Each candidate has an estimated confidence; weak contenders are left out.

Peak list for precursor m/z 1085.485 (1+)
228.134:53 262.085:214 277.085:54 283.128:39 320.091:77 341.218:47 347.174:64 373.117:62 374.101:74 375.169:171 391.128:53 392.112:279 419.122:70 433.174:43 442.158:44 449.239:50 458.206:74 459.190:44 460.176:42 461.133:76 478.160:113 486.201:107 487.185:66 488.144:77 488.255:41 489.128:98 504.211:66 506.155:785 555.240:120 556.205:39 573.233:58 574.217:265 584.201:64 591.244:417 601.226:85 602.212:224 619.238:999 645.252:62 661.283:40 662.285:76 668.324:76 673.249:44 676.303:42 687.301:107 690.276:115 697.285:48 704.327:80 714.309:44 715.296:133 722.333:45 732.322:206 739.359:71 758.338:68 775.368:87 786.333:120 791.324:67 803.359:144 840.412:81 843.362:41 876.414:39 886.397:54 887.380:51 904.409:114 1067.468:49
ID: DEM(+15.99)NILATY
How sure: 0.99
Mods: oxidation on M3 | Chemical formula: C46H72N10O18S | Calculated monoisotopic mass: 1084.4747 Da | Matched intensity: 74% | Bonds covered: 6 of 8 | Observed mass: 1084.478 Da | Order not shown by the fragments: D1-M3
Annotation:
b5 619.238
b4 506.155
a5 591.244
b3 392.112
b5-17 602.212
M(+15.99)N internal 262.085
b6 732.322
M(+15.99)NI internal 375.169
b7 803.359
b6-17 715.296
b7-17 786.333
b5-64 555.240
b8 904.409
a4 478.160
b4-17 489.128
a7 775.368
b5-18 601.226
b8-64 840.412
a6 704.327
b4-18 488.144
b6-64 668.324
b7-64 739.359
EM(+15.99)NI internal 504.211
EM(+15.99)N-18 internal 373.117
b8-18 886.397
EM(+15.99) internal 277.085
EM(+15.99)N internal 391.128
NI internal 228.134
b8-17 887.380
y4-18 449.239
precursor-18 1067.468
NIL internal 341.218
b6-18 714.309
b4-64 442.158
M(+15.99)NIL internal 488.255
y2 283.128
a8 876.414

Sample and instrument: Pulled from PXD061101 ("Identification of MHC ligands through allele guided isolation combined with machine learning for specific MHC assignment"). Organism of origin: Homo sapiens. The sample: strain: LP-1; material: cell line MHC class I immunopeptides; extract: 35% acetonitrile C18 elution. Measurement was carried out with no protease digestion. Recorded with HCD fragmentation (instrument: Q Exactive).